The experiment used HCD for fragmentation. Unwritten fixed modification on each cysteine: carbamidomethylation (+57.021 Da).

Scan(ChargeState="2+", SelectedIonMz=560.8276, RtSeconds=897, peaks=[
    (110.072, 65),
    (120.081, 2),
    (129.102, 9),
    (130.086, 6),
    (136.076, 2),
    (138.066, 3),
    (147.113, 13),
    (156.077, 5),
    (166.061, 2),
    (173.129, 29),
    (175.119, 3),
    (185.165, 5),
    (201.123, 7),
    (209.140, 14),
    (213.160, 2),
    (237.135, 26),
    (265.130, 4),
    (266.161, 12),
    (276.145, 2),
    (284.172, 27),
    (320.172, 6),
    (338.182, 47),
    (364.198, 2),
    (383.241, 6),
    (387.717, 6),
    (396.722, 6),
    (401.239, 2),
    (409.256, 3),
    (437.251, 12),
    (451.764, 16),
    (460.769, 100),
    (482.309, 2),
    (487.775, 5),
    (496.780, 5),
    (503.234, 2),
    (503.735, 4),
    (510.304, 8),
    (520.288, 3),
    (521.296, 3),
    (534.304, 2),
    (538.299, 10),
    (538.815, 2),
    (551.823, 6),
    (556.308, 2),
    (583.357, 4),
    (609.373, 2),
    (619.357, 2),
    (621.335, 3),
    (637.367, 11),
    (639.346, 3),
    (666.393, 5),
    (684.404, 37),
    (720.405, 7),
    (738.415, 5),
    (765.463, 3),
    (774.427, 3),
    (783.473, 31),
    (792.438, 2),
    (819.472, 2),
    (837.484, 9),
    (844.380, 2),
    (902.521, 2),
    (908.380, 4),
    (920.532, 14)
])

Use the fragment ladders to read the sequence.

With m/z 560.8276 and charge 2+, the precursor has a neutral mass of 1119.641 Da.

In the y series, reading runs from the C-terminus and begins at water plus a proton (19.018):
y1 147.113: +128.095 = K
y2 284.172: +137.059 = H
y3 383.241: +99.069 = V
y4 482.309: +99.068 = V
y5 583.357: +101.048 = T
y6 684.404: +101.047 = T
y7 783.473: +99.069 = V
y8 920.532: +137.059 = H
Difference between MH+ and the last y ion: 200.12 = possibly L/I + S, or T + V (order not shown)

b-ion series, N-terminus onward, starting at 1.007 (a proton):
b2 201.123: +200.116 = possibly L/I + S, or T + V (order not shown)
b3 338.182: +137.059 = H
b4 437.251: +99.069 = V
b5 538.299: +101.048 = T
b6 639.346: +101.047 = T
b7 738.415: +99.069 = V
b8 837.484: +99.069 = V
Remainder from the last b ion to MH+ minus water: 265.15 = possibly H + K (order not shown)

What the steps support is (200.116 Da)HVTTVVHK; they leave the rest open.

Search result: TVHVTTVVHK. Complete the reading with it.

Gap 200.116 -> TV (200.116)
Whole peptide: calculated 1119.640 Da, measured 1119.641.

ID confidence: high
Fragment assignments: 460.769 [y8^2+] | 110.072 [Imm-H] | 338.182 [b3] | 684.404 [y6] | 783.473 [y7] | 173.129 [a2] | 284.172 [y2] | 237.135 [int VH] | 451.764 [y8-H2O^2+] | 920.532 [y8] | 209.140 [int VH-CO] | 147.113 [y1] | 437.251 [b4] | 266.161 [y2-H2O] | 538.299 [b5] | 837.484 [b8] | 129.102 [y1-H2O] | 510.304 [y9^2+] | 720.405 [b7-H2O] | 201.123 [b2] | 551.823 [p-H2O^2+] | 130.086 [y1-NH3] | 383.241 [y3] | 738.415 [b7] | 666.393 [y6-H2O] | 487.775 [b9^2+] | 583.357 [y5] | 409.256 [a4] | 765.463 [y7-H2O] | 520.288 [b5-H2O] | 621.335 [b6-H2O] | 639.346 [b6] | 819.472 [b8-H2O] | 482.309 [y4] | 401.239 [int VTTV] | 902.521 [y8-H2O]